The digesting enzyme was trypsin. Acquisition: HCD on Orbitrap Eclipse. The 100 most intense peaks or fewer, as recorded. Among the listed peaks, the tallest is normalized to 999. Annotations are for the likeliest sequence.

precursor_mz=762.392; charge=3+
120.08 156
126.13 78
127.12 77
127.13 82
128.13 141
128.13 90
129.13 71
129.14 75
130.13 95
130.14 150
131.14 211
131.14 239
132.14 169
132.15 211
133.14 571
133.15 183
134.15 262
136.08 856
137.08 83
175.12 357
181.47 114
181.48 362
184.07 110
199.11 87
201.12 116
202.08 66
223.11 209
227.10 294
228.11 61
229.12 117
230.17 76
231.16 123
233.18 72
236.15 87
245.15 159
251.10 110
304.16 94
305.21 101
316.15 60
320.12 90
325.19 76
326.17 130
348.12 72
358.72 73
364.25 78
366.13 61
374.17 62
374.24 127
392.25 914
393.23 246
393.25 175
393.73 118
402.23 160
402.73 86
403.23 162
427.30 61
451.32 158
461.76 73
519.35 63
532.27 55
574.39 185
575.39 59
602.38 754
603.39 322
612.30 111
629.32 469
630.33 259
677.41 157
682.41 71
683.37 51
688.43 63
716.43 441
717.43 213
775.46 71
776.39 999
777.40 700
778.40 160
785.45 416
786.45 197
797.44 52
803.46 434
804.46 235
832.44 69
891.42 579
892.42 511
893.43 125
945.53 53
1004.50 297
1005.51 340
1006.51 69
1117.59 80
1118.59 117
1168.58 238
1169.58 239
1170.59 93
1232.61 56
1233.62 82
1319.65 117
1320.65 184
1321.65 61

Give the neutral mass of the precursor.
From (m/z − 1.00728) × 3 we get 2284.154 Da.

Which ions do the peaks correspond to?
- 175.12: y1
- 304.16: y2
- 403.23: y3
- 532.27: y4
- 629.32: y5
- 776.39: y6
- 891.42: y7
- 1004.50: y8
- 1117.59: y9
- 1232.61: y10
- 1319.65: y11
- 392.25: b1
- 602.38: b3
- 716.43: b4
- 803.46: b5
- 1168.58: b8
- 612.30: y5-17
- 785.45: b5-18
- 364.25: a1
- 574.39: a3
- 688.43: a4
- 775.46: a5
- 184.07: int NS-18
- 199.11: int PE-28
- 201.12: int DL-28
- 202.08: int NS
- 223.11: int SY-28
- 227.10: int PE
- 229.12: int DL
- 251.10: int SY
- 316.15: int SDL
- 325.19: int PLN
- 326.17: int PEV
- 348.12: int YSD-18
- 366.13: int YSD
- 374.17: int FPE
- 120.08: Imm-F
- 136.08: Imm-Y
- 305.21: tag ion
- 126.13: tag reporter
- 127.12: tag reporter
- 127.13: tag reporter
- 128.13: tag reporter
- 128.13: tag reporter
- 129.13: tag reporter
- 129.14: tag reporter
- 130.13: tag reporter
- 130.14: tag reporter
- 131.14: tag reporter
- 131.14: tag reporter
- 132.14: tag reporter
- 132.15: tag reporter
- 133.14: tag reporter
- 133.15: tag reporter
- 134.15: tag reporter
- 137.08: Imm-Y isotope
- 228.11: int PE isotope
- 393.25: b1 isotope
- 575.39: a3 isotope
- 603.39: b3 isotope
- 630.33: y5 isotope
- 717.43: b4 isotope
- 777.40: y6 isotope
- 778.40: y6 2nd isotope
- 786.45: b5-18 isotope
- 804.46: b5 isotope
- 892.42: y7 isotope
- 893.43: y7 2nd isotope
- 1005.51: y8 isotope
- 1006.51: y8 2nd isotope
- 1169.58: b8 isotope
- 1170.59: b8 2nd isotope
- 1233.62: y10 isotope
- 1320.65: y11 isotope
- 1321.65: y11 2nd isotope

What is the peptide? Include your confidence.
[+304.2071]-SPLNSYSDLIDFPEVER (confident)

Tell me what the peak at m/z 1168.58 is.
The peak at m/z 1168.58 comes from b8, that is, the first 8 residues (SPLNSYSD), charge 1+.